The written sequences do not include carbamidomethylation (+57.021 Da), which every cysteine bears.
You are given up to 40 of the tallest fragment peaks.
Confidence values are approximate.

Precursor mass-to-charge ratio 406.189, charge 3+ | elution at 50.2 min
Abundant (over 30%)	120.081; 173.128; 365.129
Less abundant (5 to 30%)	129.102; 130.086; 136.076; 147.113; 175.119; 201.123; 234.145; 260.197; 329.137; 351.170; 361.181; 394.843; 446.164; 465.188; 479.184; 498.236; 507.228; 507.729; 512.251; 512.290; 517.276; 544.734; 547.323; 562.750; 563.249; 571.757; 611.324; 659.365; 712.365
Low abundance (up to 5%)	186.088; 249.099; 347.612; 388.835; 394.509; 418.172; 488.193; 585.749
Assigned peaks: 147.11 y1 +K | 260.20 y2 +L | 186.09 b2 +GQ | 129.10 y1-H2O | 130.09 y1-NH3 | 507.23 y8-H2O^2+ | 507.73 y8-NH3^2+ | 571.76 y9-NH3^2+ | 136.08 immonium Y
Peptide matches:
1) GQNIYDVELK with a calcium ion in place of two protons (+37.947 Da); the site is not settled (confidence 40%)
2) something unlisted (confidence 60%)
Neutral mass: 1215.545 Da

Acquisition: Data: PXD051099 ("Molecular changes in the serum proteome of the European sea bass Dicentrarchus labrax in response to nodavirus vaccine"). Source species: Dicentrarchus labrax. The study characterises the serum proteome of European sea bass by shotgun proteomics and compares serum from fish vaccinated against red-spotted grouper nervous necrosis nodavirus (RGNNV) with serum from unvaccinated fish. Proteolysis was carried out with trypsin. Run on Orbitrap Exploris 480.